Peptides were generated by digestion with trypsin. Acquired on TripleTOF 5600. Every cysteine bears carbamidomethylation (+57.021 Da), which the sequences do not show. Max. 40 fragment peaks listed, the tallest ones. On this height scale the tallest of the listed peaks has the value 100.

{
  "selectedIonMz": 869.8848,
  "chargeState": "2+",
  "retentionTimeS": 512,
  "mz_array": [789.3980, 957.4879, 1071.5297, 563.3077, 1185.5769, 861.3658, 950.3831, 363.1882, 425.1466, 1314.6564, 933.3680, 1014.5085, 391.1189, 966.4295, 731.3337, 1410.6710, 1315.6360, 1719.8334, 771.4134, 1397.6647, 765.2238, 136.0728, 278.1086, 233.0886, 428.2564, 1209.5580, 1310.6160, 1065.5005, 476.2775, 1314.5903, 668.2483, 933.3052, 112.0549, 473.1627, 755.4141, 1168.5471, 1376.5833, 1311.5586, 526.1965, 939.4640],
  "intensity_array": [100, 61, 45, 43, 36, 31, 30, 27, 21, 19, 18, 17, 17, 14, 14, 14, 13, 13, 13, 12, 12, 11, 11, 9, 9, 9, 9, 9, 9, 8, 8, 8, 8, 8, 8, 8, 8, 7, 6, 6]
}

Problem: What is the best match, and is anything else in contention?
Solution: YNM(ox)ENGGPAPESITDK
ID confidence: confident

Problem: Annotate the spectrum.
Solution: y7 at 789.40, y9 at 957.49, y11 at 1071.53, y5 at 563.31, y12 at 1185.58, precursor-NH3++ at 861.37, b9 at 950.38, y3 at 363.19, b3 at 425.15, y10 at 1014.51, y14++ at 731.33, y14-CH4SO at 1397.66, Imm-Y at 136.07, b2 at 278.11, y4 at 476.28, y12-NH3 at 1168.55, b13 at 1376.58, y9-H2O at 939.46

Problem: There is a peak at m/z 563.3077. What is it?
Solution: m/z 563.3077 is assigned as y5, that is, the last 5 residues (SITDK), charge 1+.